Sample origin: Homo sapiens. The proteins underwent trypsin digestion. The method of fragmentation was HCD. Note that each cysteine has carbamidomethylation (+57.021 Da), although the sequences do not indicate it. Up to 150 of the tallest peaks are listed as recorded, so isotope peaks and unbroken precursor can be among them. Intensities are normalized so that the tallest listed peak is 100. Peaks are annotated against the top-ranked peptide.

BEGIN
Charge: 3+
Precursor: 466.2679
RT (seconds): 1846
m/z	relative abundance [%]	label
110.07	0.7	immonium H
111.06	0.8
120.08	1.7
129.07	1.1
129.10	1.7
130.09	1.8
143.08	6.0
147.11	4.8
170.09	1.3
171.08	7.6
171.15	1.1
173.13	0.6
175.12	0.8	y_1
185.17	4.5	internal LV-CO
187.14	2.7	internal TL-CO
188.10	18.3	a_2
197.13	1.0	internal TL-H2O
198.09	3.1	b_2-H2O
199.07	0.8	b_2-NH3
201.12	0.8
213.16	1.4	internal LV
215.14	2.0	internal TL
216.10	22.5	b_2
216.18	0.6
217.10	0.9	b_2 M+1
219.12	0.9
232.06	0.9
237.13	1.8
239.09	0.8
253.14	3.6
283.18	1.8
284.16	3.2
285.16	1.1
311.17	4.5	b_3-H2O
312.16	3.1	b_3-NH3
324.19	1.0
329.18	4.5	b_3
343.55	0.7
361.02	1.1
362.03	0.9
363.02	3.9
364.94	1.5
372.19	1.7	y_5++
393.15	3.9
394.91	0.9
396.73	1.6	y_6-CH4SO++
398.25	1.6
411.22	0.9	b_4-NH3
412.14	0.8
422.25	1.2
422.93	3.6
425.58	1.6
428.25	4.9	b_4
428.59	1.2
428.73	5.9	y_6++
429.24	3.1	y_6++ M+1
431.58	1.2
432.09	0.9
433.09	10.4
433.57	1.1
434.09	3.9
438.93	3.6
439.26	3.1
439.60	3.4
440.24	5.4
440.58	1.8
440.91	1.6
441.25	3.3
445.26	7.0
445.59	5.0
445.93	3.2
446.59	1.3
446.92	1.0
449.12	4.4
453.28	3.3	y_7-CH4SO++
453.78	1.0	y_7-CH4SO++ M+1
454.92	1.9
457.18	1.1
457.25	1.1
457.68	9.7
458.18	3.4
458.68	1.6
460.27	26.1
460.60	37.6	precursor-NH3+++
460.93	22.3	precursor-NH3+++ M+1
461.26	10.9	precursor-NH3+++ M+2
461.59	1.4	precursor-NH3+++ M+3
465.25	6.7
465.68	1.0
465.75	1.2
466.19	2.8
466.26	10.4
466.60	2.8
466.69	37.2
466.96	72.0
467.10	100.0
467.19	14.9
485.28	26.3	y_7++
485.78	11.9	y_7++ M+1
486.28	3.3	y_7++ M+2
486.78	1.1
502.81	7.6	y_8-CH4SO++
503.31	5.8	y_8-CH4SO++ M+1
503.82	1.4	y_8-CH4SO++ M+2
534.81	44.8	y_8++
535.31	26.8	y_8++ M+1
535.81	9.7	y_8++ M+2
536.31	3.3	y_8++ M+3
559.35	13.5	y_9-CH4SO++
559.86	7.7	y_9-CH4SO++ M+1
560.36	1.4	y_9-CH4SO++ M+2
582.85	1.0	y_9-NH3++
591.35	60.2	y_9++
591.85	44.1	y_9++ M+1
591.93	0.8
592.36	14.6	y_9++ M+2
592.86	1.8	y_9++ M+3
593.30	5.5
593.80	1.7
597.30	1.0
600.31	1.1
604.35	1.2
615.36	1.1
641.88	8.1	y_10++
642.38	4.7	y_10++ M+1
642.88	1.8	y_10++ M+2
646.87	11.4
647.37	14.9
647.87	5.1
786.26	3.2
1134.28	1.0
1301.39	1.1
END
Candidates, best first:
1) NTLVLLHQM(ox)RR (prob. 0.99)
Elemental formula: C59H105N21O16S
Calculated mass: 1395.7769 Da
Intensity explained: 50%
Bonds covered: 7 of 10
Source protein: Interferon omega-1 (IFNW1, P05000)
Position in protein: 36-46
Protein's organism: Homo sapiens